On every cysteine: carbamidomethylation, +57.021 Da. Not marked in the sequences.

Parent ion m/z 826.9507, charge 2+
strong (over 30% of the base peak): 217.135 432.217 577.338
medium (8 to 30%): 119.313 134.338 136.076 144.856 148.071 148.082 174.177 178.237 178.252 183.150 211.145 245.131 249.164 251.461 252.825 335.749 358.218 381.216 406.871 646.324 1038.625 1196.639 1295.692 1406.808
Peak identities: 381.216 [y3], 577.338 [y5], 1196.639 [y10], 1295.692 [y11], 245.131 [b2], 358.218 [b3], 217.135 [a2], 183.150 [int PL-CO], 211.145 [int PL], 136.076 [Y immonium]
Top candidate: FPLVDLDYIPVFSK
Probability: 90%
Modifications: none; Monoisotopic mass: 1651.8861 Da; Share of listed intensity explained: 50%; Bonds covered: 5 of 13; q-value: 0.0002; Protein match: Histidine phosphatase family protein (CELE_Y18H1A.4, Q9BL94); Position in protein: 116-129; Measured neutral mass: 1651.887 Da; Order not fixed by the main ion series: F1-P2, D5-I9, P10-V11, F12-K14

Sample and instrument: Sample from Caenorhabditis elegans. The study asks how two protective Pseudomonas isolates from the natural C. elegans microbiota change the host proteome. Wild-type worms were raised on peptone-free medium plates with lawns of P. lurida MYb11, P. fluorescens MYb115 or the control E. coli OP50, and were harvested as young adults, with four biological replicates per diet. Recorded for this sample: material: whole body; genotype: wild type; treatment: Pseudomonas lurida MYb11; time: 12 h post L4 (young adult); medium: peptone-free medium plates. Enzyme used for proteolysis: trypsin. Acquisition details: instrument Orbitrap Fusion Lumos, fragmentation HCD.